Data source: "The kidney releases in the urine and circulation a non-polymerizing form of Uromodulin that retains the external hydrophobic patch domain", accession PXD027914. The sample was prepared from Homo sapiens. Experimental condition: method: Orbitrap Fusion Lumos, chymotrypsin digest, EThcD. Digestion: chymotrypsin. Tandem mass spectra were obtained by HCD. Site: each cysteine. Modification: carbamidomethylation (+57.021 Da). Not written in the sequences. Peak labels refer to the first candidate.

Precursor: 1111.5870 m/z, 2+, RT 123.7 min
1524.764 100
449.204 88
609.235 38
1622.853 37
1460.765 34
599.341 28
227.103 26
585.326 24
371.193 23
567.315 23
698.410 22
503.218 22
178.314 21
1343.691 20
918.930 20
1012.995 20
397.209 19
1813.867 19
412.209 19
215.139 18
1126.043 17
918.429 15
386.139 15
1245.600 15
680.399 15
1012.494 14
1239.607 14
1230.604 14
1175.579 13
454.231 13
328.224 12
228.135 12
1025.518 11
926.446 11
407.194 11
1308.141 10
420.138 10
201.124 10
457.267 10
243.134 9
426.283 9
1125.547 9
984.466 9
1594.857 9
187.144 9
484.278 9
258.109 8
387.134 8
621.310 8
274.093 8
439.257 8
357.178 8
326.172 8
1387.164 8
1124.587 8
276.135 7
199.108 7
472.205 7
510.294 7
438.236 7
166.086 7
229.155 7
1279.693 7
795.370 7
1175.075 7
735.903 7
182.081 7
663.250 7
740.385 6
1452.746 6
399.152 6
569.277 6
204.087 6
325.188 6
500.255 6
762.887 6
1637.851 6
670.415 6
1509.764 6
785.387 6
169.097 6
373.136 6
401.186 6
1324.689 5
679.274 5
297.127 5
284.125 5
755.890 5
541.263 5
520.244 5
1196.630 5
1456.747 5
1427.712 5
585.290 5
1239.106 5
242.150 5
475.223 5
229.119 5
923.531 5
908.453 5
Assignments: y1 182.081, a2 187.144, b2 215.139, b3 328.224, int(LEQ) 371.193, int(PGM[Oxidation]V) 401.186, b4-H2O 439.257, b4 457.267, int(ILEQ) 484.278, int(PGM[Oxidation]VV) 500.255, b5-H2O 567.315, b5 585.326, a6 670.415, b6-H2O 680.399, b6 698.410, y6 740.385, y14²⁺ 762.887, y8 926.446, y9 1025.518, y10 1124.587, b12-NH3 1279.693, y13 1427.712, y14-CH4SO 1460.765, y14 1524.764, y15 1637.851
Top candidate: TILEQIPGM[Oxidation]VVVADKTSELY
Confidence in the match: 0.99
Formula: C99H164N22O33S; Calculated monoisotopic mass: 2221.1552 Da; Mass error: +1.9 ppm; Intensity explained: 31%; Taxon: Homo sapiens